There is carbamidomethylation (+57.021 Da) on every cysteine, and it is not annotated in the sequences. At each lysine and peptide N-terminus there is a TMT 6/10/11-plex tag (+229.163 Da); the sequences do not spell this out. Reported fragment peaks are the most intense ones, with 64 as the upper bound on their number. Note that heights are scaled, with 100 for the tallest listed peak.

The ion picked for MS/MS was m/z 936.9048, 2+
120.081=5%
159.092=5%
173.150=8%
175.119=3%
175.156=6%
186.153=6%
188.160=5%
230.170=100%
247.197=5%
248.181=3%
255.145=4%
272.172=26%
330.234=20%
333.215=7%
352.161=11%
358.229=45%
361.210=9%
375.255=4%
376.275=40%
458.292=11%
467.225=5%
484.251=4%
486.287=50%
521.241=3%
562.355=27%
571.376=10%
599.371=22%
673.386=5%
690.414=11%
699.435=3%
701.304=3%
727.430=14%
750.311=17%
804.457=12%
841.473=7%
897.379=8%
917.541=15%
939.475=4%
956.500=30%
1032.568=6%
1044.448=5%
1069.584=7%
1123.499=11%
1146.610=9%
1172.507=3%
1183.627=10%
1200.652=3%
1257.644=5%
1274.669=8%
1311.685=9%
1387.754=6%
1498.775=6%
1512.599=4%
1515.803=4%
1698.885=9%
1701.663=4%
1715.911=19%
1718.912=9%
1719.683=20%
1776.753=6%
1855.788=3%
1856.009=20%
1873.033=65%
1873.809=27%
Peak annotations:
230.170 → cleaved tag
272.172 → y2
750.311 → b4
1123.499 → y9
361.210 → b1
897.379 → b5
333.215 → a1
467.225 → y4-NH3
120.081 → immonium F
1044.448 → b6
484.251 → y4
255.145 → y2-NH3
1512.599 → y12
1172.507 → b7
521.241 → b2
701.304 → y6
Best candidate: MCNDFFQGCPDRP (confidence 90%)
Mods: only the fixed ones
Formula: C76[13C]4H118N21[15N]O24S3
Monoisotopic mass: 1871.7956 Da
Intensity explained: 25%
Taxon: Homo sapiens
Neutral mass: 1871.795 Da

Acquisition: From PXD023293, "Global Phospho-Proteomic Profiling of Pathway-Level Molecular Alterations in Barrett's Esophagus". The sample was taken from Homo sapiens. Conditions of this sample: material: esophageal biopsy; multiplexed: Barrett's esophagus, paired adjacent normal and non-Barrett's control biopsies. Cleaved with trypsin. The experiment used Q Exactive HF-X as its mass spectrometer. Charge deconvolution was applied to those fragments whose charge was readable.